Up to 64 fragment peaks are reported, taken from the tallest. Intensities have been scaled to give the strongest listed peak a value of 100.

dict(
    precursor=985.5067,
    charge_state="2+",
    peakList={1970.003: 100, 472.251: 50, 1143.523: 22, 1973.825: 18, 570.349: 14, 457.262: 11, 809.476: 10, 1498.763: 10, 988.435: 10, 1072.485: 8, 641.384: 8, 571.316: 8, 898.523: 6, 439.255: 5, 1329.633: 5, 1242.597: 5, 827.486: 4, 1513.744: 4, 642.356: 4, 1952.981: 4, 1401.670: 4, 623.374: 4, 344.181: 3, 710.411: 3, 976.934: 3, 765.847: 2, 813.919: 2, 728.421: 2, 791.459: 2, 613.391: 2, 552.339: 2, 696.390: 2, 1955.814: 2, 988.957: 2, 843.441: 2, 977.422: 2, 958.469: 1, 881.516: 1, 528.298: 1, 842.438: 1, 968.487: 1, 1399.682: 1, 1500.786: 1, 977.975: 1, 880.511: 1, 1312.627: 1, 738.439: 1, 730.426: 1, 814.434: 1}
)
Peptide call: EK(+86.04)LIASVADDEAAVPNNK, 90%
Monoisotopic mass: 1969.0004 Da
Mass error: -0.8 ppm
Share of listed intensity explained: 82%
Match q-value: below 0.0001
Protein match: L-lactate dehydrogenase B chain (Ldhb, P16125)
Position in protein: 6-23
Organism: Mus musculus
Residues whose order the peaks leave open: E1-K2, E11-A12, P15-K18
Fragment ions: 344.181 b(2) | 439.255 b(3)-H2O | 457.262 b(3) | 472.251 y(4) | 552.339 b(4)-H2O | 570.349 b(4) | 571.316 y(5) | 613.391 a(5) | 623.374 b(5)-H2O | 641.384 b(5) | 642.356 y(6) | 710.411 b(6)-H2O | 728.421 b(6) | 809.476 b(7)-H2O | 813.919 y(16)++ | 827.486 b(7) | 842.438 y(8) | 880.511 b(8)-H2O | 898.523 b(8) | 1072.485 y(10) | 1143.523 y(11) | 1242.597 y(12) | 1329.633 y(13) | 1399.682 b(13) | 1498.763 b(14) | 1513.744 y(15) | 1970.003 prec

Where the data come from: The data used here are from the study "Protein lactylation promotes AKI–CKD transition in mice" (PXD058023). In terms of species, the sample is from Mus musculus. Conditions of this sample: material: kidney. Digestion enzyme: trypsin. The measurements were made on timsTOF Pro. Peaks come from MaxQuant's processed lists, in which most multiply charged fragments are given as 1+.